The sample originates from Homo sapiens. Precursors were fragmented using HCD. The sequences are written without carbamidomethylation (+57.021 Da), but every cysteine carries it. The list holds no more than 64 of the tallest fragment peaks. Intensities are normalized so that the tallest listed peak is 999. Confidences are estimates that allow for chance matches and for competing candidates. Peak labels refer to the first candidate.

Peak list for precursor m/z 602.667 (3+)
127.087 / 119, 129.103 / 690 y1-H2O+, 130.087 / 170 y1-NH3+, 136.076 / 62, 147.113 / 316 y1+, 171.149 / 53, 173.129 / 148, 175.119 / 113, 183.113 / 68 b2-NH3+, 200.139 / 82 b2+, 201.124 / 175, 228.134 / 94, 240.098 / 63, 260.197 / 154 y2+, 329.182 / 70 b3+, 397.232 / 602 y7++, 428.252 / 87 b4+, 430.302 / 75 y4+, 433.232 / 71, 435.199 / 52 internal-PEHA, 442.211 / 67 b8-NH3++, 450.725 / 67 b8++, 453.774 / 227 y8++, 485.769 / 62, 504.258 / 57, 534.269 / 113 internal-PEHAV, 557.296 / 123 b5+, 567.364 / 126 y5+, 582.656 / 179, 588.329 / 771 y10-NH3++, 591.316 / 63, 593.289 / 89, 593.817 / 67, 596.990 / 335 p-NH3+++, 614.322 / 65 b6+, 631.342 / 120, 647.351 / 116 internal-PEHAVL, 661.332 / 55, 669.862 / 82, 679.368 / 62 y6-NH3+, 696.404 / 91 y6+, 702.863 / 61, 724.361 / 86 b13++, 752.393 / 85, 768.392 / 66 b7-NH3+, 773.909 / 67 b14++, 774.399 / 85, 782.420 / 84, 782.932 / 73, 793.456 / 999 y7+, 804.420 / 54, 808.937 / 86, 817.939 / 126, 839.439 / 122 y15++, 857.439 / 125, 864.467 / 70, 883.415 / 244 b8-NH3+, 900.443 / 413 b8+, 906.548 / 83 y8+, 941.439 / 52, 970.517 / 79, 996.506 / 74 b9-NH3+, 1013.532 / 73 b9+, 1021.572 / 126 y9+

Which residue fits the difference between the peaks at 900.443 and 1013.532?
The peaks are 113.089 apart, matching leucine or isoleucine (L/I) with residue mass 113.084.

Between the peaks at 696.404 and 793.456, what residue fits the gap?
They sit 97.052 apart, and that matches proline (P) (residue mass 97.053).

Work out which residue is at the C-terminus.
Lysine [K].

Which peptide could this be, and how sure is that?
KAEVEGK[Carbamyl]DLPEHAVLK, high / [Carbamyl]-KAEVEGKDLPEHAVLK, very low

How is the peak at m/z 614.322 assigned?
The peak at m/z 614.322 is the ion b6+, which here means the first 6 residues (KAEVEG), charge 1+.

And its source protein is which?
Heterogeneous nuclear ribonucleoprotein U (HNRNPU, Q00839), residues 620 to 635.

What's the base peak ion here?
m/z 793.456, ion y7+, the last 7 residues (PEHAVLK), charge 1+.

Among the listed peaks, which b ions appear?
b2, b3, b4, b5, b6, b8, b9, b13 and b14.